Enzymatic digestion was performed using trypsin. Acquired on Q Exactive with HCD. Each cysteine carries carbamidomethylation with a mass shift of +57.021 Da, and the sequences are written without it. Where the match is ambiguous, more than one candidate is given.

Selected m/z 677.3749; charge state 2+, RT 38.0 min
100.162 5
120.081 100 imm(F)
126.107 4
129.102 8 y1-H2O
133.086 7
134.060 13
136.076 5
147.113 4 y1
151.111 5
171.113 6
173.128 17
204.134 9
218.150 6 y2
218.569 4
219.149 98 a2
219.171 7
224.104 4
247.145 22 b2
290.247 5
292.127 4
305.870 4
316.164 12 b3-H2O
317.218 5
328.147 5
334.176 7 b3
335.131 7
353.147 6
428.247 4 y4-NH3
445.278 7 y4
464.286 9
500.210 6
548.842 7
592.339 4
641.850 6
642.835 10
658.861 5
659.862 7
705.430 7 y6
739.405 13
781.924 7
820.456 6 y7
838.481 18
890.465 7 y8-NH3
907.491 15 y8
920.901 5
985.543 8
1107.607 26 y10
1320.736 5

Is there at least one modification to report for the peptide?
The answer is no.

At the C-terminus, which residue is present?
Residue: lysine (K).

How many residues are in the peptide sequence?
Residue count: 12.

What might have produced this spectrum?
FVSLSDFLNLAK (confident, 99%)

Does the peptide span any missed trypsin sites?
Missed cleavages: none.